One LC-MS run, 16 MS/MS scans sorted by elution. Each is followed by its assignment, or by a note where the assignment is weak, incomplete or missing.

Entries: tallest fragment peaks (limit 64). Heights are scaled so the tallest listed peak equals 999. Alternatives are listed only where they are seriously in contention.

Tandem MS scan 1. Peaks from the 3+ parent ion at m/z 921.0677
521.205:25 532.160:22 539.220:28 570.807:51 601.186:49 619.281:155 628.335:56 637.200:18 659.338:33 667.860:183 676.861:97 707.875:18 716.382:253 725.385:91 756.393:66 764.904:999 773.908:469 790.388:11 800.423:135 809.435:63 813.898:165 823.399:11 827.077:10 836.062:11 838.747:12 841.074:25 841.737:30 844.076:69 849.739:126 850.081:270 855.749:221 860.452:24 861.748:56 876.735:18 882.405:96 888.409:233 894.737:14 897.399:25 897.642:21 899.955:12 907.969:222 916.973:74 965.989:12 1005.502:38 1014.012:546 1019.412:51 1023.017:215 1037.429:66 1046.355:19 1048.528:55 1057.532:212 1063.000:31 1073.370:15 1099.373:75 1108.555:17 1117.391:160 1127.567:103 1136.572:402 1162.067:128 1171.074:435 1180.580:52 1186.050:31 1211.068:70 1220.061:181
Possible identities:
- SHS(ph)GTSPDNTAPPPPPPRPQPS(ph)HSR (30%)
- SHS(ph)GTSPDNTAPPPPPPRPQPSHS(ph)R (30%)
- S(ph)HSGTSPDNTAPPPPPPRPQPS(ph)HSR (10%)
- S(ph)HSGTSPDNTAPPPPPPRPQPSHS(ph)R (10%)
Matched peaks (top candidate): 532.16 is b5-H2O, 539.22 is b6-H3PO4, 570.81 is y10-H3PO4²⁺, 637.20 is b6, 667.86 is y12-H3PO4²⁺, 716.38 is y13-H3PO4²⁺, 764.90 is y14-H3PO4²⁺, 790.39 is y7-H3PO4, 800.42 is y15-H3PO4²⁺, 813.90 is y14²⁺, 888.41 is precursor-H3PO4³⁺, 899.96 is y16²⁺, 907.97 is y17-H3PO4²⁺, 1014.01 is y19-H3PO4²⁺, 1037.43 is b11-H3PO4, 1046.36 is b10-H2O, 1057.53 is y20-H3PO4²⁺, 1063.00 is y19²⁺, 1117.39 is b11-H2O, 1136.57 is y22-H3PO4²⁺, 1220.06 is y23-H3PO4²⁺

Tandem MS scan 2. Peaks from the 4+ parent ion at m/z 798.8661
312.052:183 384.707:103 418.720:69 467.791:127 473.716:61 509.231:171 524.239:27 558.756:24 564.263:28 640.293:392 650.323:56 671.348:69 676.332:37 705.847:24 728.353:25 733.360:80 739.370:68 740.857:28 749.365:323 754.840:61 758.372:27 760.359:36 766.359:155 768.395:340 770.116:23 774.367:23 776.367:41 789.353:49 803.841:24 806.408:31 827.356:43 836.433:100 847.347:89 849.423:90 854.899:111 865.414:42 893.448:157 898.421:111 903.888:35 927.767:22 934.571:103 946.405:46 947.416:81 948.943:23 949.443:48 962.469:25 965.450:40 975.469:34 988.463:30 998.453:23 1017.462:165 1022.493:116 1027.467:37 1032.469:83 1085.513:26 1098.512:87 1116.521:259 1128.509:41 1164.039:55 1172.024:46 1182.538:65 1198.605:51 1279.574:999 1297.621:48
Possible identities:
- ISLTSLHSASSNTSLSGHRGS(ph)PS(ph)PPQAEAR (90%)
Calculated mass: 3191.4398 Da | Cleavages seen: 8 of 29 | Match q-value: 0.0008
Matched peaks: 384.71 is y7²⁺, 650.32 is b13²⁺, 671.35 is y6, 754.84 is y14-H3PO4²⁺, 768.40 is y7, 774.37 is precursor-H3PO4⁴⁺, 803.84 is y14²⁺, 847.35 is y15²⁺, 854.90 is y16-H3PO4²⁺, 898.42 is y17-H3PO4²⁺, 903.89 is y16²⁺, 947.42 is y17²⁺, 948.94 is y18-H3PO4²⁺, 949.44 is y18-H3PO4²⁺ M+1, 1032.47 is y9, 1128.51 is y22-H3PO4²⁺, 1164.04 is b23-H3PO4²⁺, 1172.02 is y23-H3PO4²⁺, 1198.61 is b12

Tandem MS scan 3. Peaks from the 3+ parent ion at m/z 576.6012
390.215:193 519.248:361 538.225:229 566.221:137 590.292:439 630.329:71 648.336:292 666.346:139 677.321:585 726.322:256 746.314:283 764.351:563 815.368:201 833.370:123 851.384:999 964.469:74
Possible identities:
- SST(ph)PLPTISSSAENTR (50%)
- S(ph)STPLPTISSSAENTR (25%)
- SS(ph)TPLPTISSSAENTR (20%)
Matched peaks (top candidate): 519.25 is y4, 538.23 is a5, 566.22 is b5, 590.29 is y5, 666.35 is b7-H3PO4, 677.32 is y6, 746.31 is b7-H2O, 764.35 is y7, 833.37 is y8-H2O, 851.38 is y8, 964.47 is y9

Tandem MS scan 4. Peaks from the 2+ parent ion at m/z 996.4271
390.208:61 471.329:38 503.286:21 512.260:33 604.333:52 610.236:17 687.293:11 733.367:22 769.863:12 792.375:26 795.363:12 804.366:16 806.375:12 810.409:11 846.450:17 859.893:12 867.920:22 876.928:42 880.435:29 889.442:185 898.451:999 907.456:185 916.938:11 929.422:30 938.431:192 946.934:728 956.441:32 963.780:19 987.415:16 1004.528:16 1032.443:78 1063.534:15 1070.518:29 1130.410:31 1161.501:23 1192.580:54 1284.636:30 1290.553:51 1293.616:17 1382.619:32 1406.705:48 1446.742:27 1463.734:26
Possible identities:
- ASQS(ph)RPNS(ph)SALETLGGEK (45%)
- AS(ph)QSRPNS(ph)SALETLGGEK (35%)
- ASQS(ph)RPNSS(ph)ALETLGGEK (5%)
Matched peaks (top candidate): 503.29 is y5, 512.26 is b5-H3PO4, 604.33 is y6, 610.24 is b5, 733.37 is y7, 769.86 is y14²⁺, 804.37 is y15-H3PO4²⁺, 846.45 is y8, 987.42 is precursor-H2O²⁺, 1004.53 is y10, 1161.50 is b11-H3PO4, 1284.64 is y13-H3PO4, 1290.55 is b12-H3PO4, 1382.62 is y13

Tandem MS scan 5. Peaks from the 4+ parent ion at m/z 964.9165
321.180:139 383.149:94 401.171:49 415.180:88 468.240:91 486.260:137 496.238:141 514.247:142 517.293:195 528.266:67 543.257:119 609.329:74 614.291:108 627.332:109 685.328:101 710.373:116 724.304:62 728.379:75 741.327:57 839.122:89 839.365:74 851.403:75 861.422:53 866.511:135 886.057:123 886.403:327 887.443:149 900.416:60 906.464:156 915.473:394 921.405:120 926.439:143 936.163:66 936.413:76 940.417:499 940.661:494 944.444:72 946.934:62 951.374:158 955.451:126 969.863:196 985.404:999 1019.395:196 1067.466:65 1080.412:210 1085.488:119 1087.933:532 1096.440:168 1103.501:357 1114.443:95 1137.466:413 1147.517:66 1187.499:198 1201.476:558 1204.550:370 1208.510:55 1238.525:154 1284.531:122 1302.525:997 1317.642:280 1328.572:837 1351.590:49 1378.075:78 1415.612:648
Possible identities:
- YELHAATDTTPSVVVHVC(cam)ES(ph)DQEKEEEEEMER (90%)
Calculated mass: 3855.6129 Da | Cleavages seen: 8 of 31 | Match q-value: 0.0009
Matched peaks: 415.18 is internal DTTP, 543.26 is b4, 614.29 is b5, 685.33 is b6, 724.30 is y11-H2O²⁺, 861.42 is b16²⁺, 940.42 is precursor-H3PO4⁴⁺, 940.66 is precursor-H3PO4⁴⁺ M+1, 951.37 is y7, 969.86 is y15-H3PO4²⁺, 1019.40 is y16-H3PO4²⁺, 1080.41 is y8, 1085.49 is b10-H2O, 1087.93 is y17-H3PO4²⁺, 1103.50 is b10, 1137.47 is y18-H3PO4²⁺, 1147.52 is b21-H3PO4²⁺, 1187.50 is b21-H2O²⁺, 1208.51 is y9, 1328.57 is y22-H3PO4²⁺

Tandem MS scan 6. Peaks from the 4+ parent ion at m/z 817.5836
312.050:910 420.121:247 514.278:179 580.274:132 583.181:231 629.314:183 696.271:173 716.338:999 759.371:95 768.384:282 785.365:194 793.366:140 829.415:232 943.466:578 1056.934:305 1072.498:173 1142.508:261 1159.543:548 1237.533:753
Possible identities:
- DSGC(cam)YISSGNS(ph)DNGKEDLESENLSDMVHK (40%)
- DSGC(cam)YISS(ph)GNSDNGKEDLESENLSDMVHK (35%)
- DSGC(cam)YIS(ph)SGNSDNGKEDLESENLSDMVHK (15%)
Matched peaks (top candidate): 420.12 is b4, 514.28 is y4, 580.27 is y10²⁺, 583.18 is b5, 629.31 is y5, 696.27 is b6, 716.34 is y6, 829.42 is y7, 943.47 is y8, 1072.50 is y9, 1142.51 is y10-NH3, 1159.54 is y10, 1237.53 is y23-H3PO4²⁺

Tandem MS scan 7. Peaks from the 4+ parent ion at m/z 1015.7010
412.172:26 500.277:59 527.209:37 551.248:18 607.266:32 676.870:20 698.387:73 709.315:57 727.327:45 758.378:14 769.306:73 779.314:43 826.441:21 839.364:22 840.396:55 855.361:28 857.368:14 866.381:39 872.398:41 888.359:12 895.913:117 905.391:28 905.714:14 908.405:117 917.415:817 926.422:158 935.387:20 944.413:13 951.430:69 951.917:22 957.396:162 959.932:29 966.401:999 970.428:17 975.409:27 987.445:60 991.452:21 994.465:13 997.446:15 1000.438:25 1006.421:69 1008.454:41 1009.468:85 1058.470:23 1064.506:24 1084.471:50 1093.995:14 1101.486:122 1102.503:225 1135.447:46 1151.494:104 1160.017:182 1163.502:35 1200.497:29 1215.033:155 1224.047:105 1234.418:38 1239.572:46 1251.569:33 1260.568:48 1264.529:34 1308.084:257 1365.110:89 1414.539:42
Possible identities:
- FVPAENDSILM(ox)NPAQDGEVQLS(ph)QNDDKTKGDDTDTR (90%)
Calculated mass: 4058.7688 Da | Cleavages seen: 7 of 35 | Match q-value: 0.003
Matched peaks: 527.21 is internal PAEND, 607.27 is y5, 779.31 is y7, 839.36 is y15-H3PO4²⁺, 888.36 is y15²⁺, 895.91 is y16-H3PO4²⁺, 959.93 is y17-H3PO4²⁺, 1008.45 is y9, 1009.47 is y18-H3PO4²⁺, 1058.47 is y18²⁺, 1102.50 is y20-H3PO4²⁺, 1151.49 is y20²⁺, 1160.02 is y21-H3PO4²⁺, 1200.50 is y21-NH3²⁺, 1224.05 is y22-H3PO4²⁺, 1251.57 is y11, 1264.53 is y22-NH3²⁺, 1308.08 is y24-H3PO4²⁺, 1365.11 is y25-H3PO4²⁺

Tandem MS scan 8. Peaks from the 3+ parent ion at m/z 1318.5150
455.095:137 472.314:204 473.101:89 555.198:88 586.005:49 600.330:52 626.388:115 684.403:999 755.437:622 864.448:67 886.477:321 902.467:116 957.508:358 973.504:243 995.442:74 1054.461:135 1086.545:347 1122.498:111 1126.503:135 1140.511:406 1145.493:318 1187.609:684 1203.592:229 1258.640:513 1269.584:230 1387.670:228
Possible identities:
- IDEPST(ph)PYHSM(ox)M(ox)GDDEDAC(cam)SDTEATEAMAPDILAR (25%)
- IDEPS(ph)TPYHSM(ox)M(ox)GDDEDAC(cam)SDTEATEAMAPDILAR (10%)
- IDEPSTPYHSM(ox)M(ox)GDDEDAC(cam)S(ph)DTEATEAMAPDILAR (10%)
- IDEPSTPYHS(ph)M(ox)M(ox)GDDEDAC(cam)SDTEATEAMAPDILAR (10%)
Matched peaks (top candidate): 472.31 is y4, 684.40 is y6, 755.44 is y7, 886.48 is y8, 957.51 is y9, 1086.55 is y10, 1187.61 is y11, 1258.64 is y12, 1387.67 is y13

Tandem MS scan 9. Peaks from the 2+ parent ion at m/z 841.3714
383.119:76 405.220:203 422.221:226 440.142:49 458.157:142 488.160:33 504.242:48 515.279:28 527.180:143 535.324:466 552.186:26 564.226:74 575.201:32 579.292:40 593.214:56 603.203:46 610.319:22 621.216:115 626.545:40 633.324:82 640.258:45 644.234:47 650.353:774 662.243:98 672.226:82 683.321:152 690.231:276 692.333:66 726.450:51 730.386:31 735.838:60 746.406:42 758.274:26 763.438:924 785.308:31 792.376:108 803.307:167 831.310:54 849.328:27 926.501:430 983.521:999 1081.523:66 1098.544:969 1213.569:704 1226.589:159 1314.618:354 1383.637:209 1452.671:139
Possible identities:
- LSS(ph)TDDGYIDLQFK (75%)
- LS(ph)STDDGYIDLQFK (25%)
Matched peaks (top candidate): 405.22 is y3-NH3, 504.24 is internal DLQF, 535.32 is y4, 633.32 is y5-NH3, 650.35 is y5, 692.33 is y12-H3PO4²⁺, 735.84 is y13-H3PO4²⁺, 746.41 is y6-NH3, 763.44 is y6, 792.38 is precursor-H3PO4²⁺, 926.50 is y7, 983.52 is y8, 1081.52 is y9-NH3, 1098.54 is y9, 1213.57 is y10, 1314.62 is y11, 1383.64 is y12-H3PO4

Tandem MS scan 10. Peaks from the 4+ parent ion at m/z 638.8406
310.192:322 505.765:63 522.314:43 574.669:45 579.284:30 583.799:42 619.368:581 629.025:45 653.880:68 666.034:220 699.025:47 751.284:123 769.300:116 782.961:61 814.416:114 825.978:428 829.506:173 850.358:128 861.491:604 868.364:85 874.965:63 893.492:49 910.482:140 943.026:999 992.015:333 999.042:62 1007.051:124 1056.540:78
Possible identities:
- TNILQYASTRPPTLS(ph)PIPHIPR (75%)
- TNILQYASTRPPT(ph)LSPIPHIPR (10%)
Matched peaks (top candidate): 522.31 is y4, 619.37 is y5, 653.88 is y12-H3PO4²⁺, 825.98 is y15-H3PO4²⁺, 829.51 is y7, 861.49 is y16-H3PO4²⁺, 874.97 is y15²⁺, 910.48 is y16²⁺, 943.03 is y17-H3PO4²⁺, 992.02 is y17²⁺, 1007.05 is y18-H3PO4²⁺

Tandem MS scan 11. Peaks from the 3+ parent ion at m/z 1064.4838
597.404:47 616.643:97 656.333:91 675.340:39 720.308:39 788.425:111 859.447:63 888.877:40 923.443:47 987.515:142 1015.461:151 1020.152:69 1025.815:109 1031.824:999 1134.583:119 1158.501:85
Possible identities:
- RIEEFLAQFQSLDETKEEEDASGS(ph)QPK (25%)
- RIEEFLAQFQSLDETKEEEDAS(ph)GSQPK (25%)
- RIEEFLAQFQS(ph)LDETKEEEDASGSQPK (5%)
Matched peaks (top candidate): 656.33 is y7-H3PO4, 675.34 is b5, 788.43 is b6, 987.52 is b8, 1031.82 is precursor-H3PO4³⁺, 1134.58 is b9, 1158.50 is y11-H3PO4

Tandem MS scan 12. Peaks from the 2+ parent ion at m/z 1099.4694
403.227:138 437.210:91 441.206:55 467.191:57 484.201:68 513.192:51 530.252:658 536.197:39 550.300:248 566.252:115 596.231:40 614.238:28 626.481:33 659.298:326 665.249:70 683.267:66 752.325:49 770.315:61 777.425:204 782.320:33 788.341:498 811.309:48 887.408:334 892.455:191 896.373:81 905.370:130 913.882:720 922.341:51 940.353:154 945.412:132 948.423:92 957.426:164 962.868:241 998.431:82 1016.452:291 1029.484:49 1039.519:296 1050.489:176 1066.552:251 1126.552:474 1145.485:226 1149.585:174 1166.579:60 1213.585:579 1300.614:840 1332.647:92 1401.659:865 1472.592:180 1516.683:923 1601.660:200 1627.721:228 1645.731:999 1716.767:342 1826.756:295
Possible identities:
- VSS(ph)QAEDTSSSFDNLFIDR (85%)
- VS(ph)SQAEDTSSSFDNLFIDR (10%)
Calculated mass: 2196.9212 Da | Cleavages seen: 12 of 18
Matched peaks (top candidate): 403.23 is y3, 550.30 is y4, 777.43 is y6, 892.46 is y7, 957.43 is y17-H3PO4²⁺, 1039.52 is y8, 1050.49 is precursor-H3PO4²⁺, 1126.55 is y9, 1213.59 is y10, 1300.61 is y11, 1401.66 is y12, 1516.68 is y13, 1627.72 is y14-H2O, 1645.73 is y14, 1716.77 is y15

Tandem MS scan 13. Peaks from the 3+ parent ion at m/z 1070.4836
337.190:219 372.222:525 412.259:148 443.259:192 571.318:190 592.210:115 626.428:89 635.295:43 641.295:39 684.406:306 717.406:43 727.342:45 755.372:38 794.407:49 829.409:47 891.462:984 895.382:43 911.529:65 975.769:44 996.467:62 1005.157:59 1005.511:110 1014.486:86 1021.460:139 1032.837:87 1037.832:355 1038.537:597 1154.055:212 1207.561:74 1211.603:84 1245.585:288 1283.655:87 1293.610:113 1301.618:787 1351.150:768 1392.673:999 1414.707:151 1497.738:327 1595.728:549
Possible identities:
- T(ph)KTVLS(ph)LFDEEEDKMEDQNIIQAPQK (75%)
- TKT(ph)VLS(ph)LFDEEEDKMEDQNIIQAPQK (15%)
Matched peaks (top candidate): 372.22 is y3, 412.26 is b4-H3PO4, 443.26 is y4, 571.32 is y5, 684.41 is y6, 829.41 is y14²⁺, 911.53 is y8, 1037.83 is precursor-H3PO4³⁺, 1283.66 is y11, 1301.62 is y22-H3PO4²⁺, 1351.15 is y23-H3PO4²⁺, 1414.71 is y12

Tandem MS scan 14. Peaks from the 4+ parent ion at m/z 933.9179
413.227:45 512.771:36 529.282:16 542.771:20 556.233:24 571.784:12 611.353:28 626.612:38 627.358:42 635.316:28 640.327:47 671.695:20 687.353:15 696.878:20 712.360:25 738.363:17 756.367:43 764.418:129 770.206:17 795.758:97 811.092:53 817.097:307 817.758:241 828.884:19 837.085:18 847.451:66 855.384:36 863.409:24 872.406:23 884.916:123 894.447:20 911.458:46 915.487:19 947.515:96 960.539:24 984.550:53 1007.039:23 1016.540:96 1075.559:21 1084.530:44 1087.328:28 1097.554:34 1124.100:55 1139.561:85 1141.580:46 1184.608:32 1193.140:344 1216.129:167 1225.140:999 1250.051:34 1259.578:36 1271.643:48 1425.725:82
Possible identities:
- GGQS(ph)DDDEDEGVPASYHTVSLQLLDLM(ox)HTLHTR (80%)
- GGQSDDDEDEGVPAS(ph)YHTVSLQLLDLM(ox)HTLHTR (5%)
Matched peaks (top candidate): 413.23 is y3, 512.77 is y8²⁺, 627.36 is y5, 764.42 is y6, 817.10 is y21³⁺, 847.45 is y14²⁺, 911.46 is y7, 947.52 is y16²⁺, 960.54 is y8-CH4SO, 1007.04 is y17-H2O²⁺, 1075.56 is y9-CH4SO, 1139.56 is y9, 1193.14 is y21-CH4SO²⁺, 1216.13 is y21-H2O²⁺, 1225.14 is y21²⁺

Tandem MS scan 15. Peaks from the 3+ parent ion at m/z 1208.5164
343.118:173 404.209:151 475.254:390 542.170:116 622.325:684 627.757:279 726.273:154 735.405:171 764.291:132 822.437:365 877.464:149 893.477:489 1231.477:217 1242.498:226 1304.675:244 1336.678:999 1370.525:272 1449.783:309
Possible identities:
- ALGGEDS(ph)ENEEELGDEAMM(ox)ALDQSLASLFAEQK (45%)
- ALGGEDS(ph)ENEEELGDEAM(ox)MALDQSLASLFAEQK (40%)
Matched peaks (top candidate): 404.21 is y3, 475.25 is y4, 622.33 is y5, 735.41 is y6, 822.44 is y7, 893.48 is y8, 1242.50 is b12-H3PO4, 1336.68 is y12, 1449.78 is y13

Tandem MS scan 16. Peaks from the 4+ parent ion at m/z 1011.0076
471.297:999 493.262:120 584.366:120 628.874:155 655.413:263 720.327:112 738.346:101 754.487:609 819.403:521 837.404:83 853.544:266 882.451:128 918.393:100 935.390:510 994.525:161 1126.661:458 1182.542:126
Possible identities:
- EGASS(ph)PVQVPGPVAASTEALLQEAQC(cam)SGLSWVVALPQVK (45%)
- EGAS(ph)SPVQVPGPVAASTEALLQEAQC(cam)SGLSWVVALPQVK (10%)
Matched peaks (top candidate): 471.30 is y4, 584.37 is y5, 655.41 is y6, 738.35 is b8-H3PO4, 754.49 is y7, 837.40 is b9-H3PO4, 853.54 is y8, 935.39 is b9, 1126.66 is y10

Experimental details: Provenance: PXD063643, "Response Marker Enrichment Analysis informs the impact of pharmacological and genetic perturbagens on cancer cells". Species of origin: Homo sapiens. This study builds and validates an enrichment method, Response Marker Enrichment Analysis, for inferring the effects of drugs on cancer cells from proteomics data. In this phosphoproteomics set, three acute myeloid leukaemia cell lines (P31/FUJ, MV4-11, HL-60) were treated with cytarabine for 2, 6 or 24 hours or left as controls, in triplicate, to build compound activity marker signatures. Recorded for this sample: strain: P31/FUJ; material: acute myeloid leukaemia cell line cells; health: acute myeloid leukaemia; treatment: cytarabine; dose: 2 µM; time: 24 h; extract: phosphopeptide enrichment (TiO2). The digesting enzyme was trypsin. Tandem mass spectra were obtained on Q Exactive.